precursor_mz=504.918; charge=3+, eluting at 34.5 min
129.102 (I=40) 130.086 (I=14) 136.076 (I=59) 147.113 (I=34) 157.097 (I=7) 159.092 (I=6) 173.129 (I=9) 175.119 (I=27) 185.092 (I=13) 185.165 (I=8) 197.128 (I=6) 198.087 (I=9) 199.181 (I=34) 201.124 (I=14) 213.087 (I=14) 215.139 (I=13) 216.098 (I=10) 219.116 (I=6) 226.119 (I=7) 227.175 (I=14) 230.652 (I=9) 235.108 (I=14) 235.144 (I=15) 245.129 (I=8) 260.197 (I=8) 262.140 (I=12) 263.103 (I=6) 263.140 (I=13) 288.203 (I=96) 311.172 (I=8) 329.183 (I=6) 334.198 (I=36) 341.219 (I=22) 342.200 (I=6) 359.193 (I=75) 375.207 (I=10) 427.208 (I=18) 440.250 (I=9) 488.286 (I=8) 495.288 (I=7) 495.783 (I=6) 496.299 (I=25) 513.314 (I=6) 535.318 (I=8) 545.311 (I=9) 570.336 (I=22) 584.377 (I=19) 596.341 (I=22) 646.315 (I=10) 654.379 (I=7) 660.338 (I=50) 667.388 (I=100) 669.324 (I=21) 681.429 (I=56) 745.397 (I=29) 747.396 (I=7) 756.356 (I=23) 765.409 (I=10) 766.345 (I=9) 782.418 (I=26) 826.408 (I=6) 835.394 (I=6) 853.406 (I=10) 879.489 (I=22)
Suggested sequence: KM[+15.9949]VIGDPSYFPDK
Conf.: 99%
Other contenders: nothing close
PTMs: oxidation on M2 | Molecular formula: C69H105N15O21S | Calculated mass: 1511.7330 Da | Share of listed intensity explained: 34% | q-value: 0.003 | Observed mass: 1511.732 Da
Ion assignments: 147.113 is y1, 262.140 is y2, 359.193 is y3, 669.324 is y5, 756.356 is y6, 853.406 is y7, 427.208 is y7++, 375.207 is b3, 488.286 is b4, 545.311 is b5, 660.338 is b6, 129.102 is y1-H2O, 130.086 is y1-NH3, 835.394 is y7-H2O, 596.341 is b6-CH4SO, 826.408 is b8-H2O, 136.076 is imm. Y

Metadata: The digestion used trypsin. Mass spectrometer: Orbitrap Fusion Lumos.